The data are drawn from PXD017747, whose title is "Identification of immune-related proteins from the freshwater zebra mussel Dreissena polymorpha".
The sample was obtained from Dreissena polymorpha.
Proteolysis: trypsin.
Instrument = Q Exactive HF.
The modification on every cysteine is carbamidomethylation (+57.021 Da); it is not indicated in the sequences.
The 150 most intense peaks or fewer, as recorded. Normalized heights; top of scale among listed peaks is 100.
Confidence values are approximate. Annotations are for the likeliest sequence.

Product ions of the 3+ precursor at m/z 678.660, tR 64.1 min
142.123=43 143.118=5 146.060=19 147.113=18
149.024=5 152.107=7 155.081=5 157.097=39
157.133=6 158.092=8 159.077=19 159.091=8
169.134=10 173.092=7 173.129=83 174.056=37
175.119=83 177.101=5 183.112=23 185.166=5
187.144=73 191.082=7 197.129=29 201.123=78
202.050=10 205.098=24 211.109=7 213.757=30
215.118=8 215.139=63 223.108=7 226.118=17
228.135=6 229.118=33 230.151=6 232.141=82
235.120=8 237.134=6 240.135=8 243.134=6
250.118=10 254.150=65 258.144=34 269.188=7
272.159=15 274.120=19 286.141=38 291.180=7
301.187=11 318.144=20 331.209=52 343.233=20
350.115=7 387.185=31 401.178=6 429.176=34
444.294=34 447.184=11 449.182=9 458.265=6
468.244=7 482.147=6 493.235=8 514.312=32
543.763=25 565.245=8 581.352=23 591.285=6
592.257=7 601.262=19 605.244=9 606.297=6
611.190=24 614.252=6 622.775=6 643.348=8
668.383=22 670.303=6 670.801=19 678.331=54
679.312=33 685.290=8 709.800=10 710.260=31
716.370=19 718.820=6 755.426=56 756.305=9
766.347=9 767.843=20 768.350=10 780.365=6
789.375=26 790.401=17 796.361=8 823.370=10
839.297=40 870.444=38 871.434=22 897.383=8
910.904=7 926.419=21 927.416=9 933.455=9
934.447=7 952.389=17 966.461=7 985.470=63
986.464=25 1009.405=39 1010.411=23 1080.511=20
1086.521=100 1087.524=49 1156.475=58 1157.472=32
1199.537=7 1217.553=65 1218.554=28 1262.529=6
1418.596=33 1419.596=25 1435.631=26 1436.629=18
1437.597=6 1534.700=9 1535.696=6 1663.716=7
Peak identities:
- y_1 +R, 175.119
- y_2 +G, 232.141
- y_3 +V, 331.209
- y_4 +L, 444.294
- y_5 +H, 581.352
- y_5²⁺, 291.180
- y_6 +S, 668.383
- y_7 +S, 755.426
- y_8 +D, 870.444
- y_9 +D, 985.470
- y_9²⁺, 493.235
- y_10 +T, 1086.521
- y_10²⁺, 543.763
- y_11 +M, 1217.553
- y_12 +W(diox), 1435.631
- y_13 +V, 1534.700
- y_13²⁺, 767.843
- b_2 +IT, 215.139
- b_3 +G, 272.159
- y_1-NH3, 158.092
- y_2-NH3, 215.118
- y_11-H2O, 1199.537
- y_12-NH3, 1418.596
- y_12-NH3²⁺, 709.800
- y_14-H2O²⁺, 823.370
- b_2-H2O, 197.129
- b_3-H2O, 254.150
- a_2, 187.144
- int(GV), 157.097
- int(TG), 159.077
- int(VE-CO), 201.123
- int(VE-H2O), 211.109
- int(VE), 229.118
- int(TGV-H2O), 240.135
- int(TGV), 258.144
- int(GVE), 286.141
- int(VW(diox)), 318.144
- int(W(diox)M), 350.115
- int(TGVE), 387.185
- int(VW(diox)M), 449.182
- imm W, 159.091
- y_13²⁺ 13C, 768.350
- y_10 13C, 1087.524
- y_11 13C, 1218.554
- y_12-NH3 13C, 1419.596
- y_12 13C, 1436.629
- y_13 13C, 1535.696
Likeliest peptide: ITGVEVW(diox)MTDDSSHLVGR
Confidence: 0.90
Modified residues: dioxidation on W7; Monoisotopic mass: 2032.9524 Da; Intensity explained: 54%; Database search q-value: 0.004; From protein: Jacalin-type lectin domain-containing protein (DPMN_032081, A0A9D4M163); Position in protein: 81-98; Species: Dreissena polymorpha; Measured neutral mass: 2032.958 Da